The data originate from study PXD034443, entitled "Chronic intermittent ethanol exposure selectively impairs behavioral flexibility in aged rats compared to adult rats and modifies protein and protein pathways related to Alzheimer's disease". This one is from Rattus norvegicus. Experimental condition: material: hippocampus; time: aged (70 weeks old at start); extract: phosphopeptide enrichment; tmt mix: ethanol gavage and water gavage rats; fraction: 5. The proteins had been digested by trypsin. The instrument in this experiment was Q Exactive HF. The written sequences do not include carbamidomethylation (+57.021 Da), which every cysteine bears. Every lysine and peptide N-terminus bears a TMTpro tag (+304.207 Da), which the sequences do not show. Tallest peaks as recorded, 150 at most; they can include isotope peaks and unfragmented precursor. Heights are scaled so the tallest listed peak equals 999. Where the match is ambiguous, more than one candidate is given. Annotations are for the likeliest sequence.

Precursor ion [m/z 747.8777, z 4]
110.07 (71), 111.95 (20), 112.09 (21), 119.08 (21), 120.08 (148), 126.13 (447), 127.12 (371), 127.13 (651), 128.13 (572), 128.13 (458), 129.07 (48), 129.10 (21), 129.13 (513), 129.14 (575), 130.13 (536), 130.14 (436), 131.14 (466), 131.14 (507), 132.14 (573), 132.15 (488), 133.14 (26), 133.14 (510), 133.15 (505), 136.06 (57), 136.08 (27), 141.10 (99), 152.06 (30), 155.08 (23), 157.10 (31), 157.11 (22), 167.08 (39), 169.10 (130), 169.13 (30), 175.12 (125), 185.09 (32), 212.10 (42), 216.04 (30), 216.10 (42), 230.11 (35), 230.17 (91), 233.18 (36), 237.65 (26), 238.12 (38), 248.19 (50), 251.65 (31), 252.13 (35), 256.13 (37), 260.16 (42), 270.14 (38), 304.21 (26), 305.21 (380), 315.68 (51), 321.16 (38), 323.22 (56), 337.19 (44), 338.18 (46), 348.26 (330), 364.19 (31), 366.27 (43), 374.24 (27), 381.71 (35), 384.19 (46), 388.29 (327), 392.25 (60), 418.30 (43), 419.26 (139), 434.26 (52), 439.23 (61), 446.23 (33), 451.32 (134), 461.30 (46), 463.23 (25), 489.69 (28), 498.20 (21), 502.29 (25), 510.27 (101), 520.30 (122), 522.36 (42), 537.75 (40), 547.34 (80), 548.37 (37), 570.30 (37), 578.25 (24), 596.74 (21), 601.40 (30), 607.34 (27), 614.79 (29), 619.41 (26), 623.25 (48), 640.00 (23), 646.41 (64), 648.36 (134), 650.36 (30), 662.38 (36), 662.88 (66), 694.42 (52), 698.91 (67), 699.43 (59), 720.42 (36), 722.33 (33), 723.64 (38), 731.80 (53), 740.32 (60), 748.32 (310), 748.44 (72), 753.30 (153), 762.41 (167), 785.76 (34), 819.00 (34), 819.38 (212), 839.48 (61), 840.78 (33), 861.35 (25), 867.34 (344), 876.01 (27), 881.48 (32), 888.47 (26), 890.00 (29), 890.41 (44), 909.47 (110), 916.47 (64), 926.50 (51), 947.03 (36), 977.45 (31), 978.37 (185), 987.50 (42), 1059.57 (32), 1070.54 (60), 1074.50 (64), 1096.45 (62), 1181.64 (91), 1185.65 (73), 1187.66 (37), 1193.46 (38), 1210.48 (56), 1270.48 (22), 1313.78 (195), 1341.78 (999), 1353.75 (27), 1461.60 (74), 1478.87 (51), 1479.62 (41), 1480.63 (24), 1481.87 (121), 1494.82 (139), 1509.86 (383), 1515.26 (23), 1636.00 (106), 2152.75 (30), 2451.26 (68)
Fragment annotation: 175.12 is y1 +R, 338.18 is y2 +Y, 439.23 is y3 +T, 510.27 is y4 +A, 753.30 is y5 +Y[Phospho], 867.34 is y6 +N, 498.20 is y7²⁺ +Q, 1096.45 is y8 +T, 1210.48 is y9 +N, 1479.62 is y12 +PAT, 740.32 is y12²⁺, 419.26 is b1 +N, 520.30 is b2 +T, 648.36 is b3 +Q, 762.41 is b4 +N, 909.47 is b5 +F, 1341.78 is b6 +K, 1509.86 is b8 +PA, 839.48 is b10²⁺ +PA, 890.00 is b11²⁺ +T, 947.03 is b12²⁺ +N, 157.11 is y1-H2O, 321.16 is y2-NH3, 978.37 is y7-NH3, 489.69 is y7-NH3²⁺, 1193.46 is y9-NH3, 596.74 is y9-H2O²⁺, 731.80 is y12-NH3²⁺, 502.29 is b2-H2O, 662.38 is b6-H2O²⁺, 662.88 is b6-NH3²⁺, 881.48 is a5, 1313.78 is a6, 1481.87 is a8, 141.10 is int PA-CO, 169.10 is int PA, 212.10 is int TQ-H2O, 216.10 is int TN, 230.11 is int TQ, 252.13 is int PAT-H2O, 270.14 is int PAT, 337.19 is int PAPA, 384.19 is int PATN, 601.40 is int KPA, 694.42 is int NFK, 112.09 is imm. R-NH3, 120.08 is imm. F, 136.08 is imm. Y, 216.04 is imm. Y(ph), 305.21 is intact tag, 126.13 is tag reporter, 127.12 is tag reporter, 127.13 is tag reporter, 128.13 is tag reporter, 128.13 is tag reporter, 129.13 is tag reporter, 129.14 is tag reporter, 130.13 is tag reporter, 130.14 is tag reporter, 131.14 is tag reporter, 131.14 is tag reporter, 132.14 is tag reporter, 132.15 is tag reporter, 133.14 is tag reporter, 133.14 is tag reporter, 133.15 is tag reporter, 1480.63 is y12 iso1
Matches: {"NTQNFKPAPATNTQNY[Phospho]ATYR": "high"}
Monoisotopic mass: 2987.4788 Da
Error: +1.0 ppm
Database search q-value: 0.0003
Source protein: Glutamate receptor 3 (Gria3, P19492)
Species: Rattus norvegicus
Observed mass: 2987.482 Da
Stretches of unproven order: P7-A8, P9-A10